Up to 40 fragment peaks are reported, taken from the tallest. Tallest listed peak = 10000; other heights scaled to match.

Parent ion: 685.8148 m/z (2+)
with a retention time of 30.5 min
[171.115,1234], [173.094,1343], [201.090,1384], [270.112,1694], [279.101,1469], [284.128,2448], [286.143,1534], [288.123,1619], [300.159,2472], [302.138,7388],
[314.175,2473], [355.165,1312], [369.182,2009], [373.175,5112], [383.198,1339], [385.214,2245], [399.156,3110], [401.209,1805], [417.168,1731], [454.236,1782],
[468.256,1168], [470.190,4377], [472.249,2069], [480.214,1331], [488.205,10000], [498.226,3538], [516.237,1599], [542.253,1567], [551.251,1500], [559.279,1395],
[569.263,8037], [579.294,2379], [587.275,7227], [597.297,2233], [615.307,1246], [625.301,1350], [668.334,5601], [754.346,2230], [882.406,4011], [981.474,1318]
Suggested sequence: MSGNVQEDTYAR
ID confidence: good, 90%
Modifications: none; Chemical formula: C55H87N17O22S; Calculated monoisotopic mass: 1369.5932 Da; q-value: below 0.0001
Annotated peaks: y_5 (625.301), y_6 (754.346), y_7 (882.406), y_8 (981.474)

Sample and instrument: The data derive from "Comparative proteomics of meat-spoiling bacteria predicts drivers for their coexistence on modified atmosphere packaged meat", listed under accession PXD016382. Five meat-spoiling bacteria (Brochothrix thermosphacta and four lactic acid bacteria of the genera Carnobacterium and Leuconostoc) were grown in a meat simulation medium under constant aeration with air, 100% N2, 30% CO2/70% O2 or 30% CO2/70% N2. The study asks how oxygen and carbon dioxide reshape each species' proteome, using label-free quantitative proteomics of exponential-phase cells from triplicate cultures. Sample details: material: bacterial cells; medium: meat simulation medium; time: exponential growth phase. Protein cleavage by trypsin. Instrument used: Q Exactive HF-X. Fragmentation used: HCD.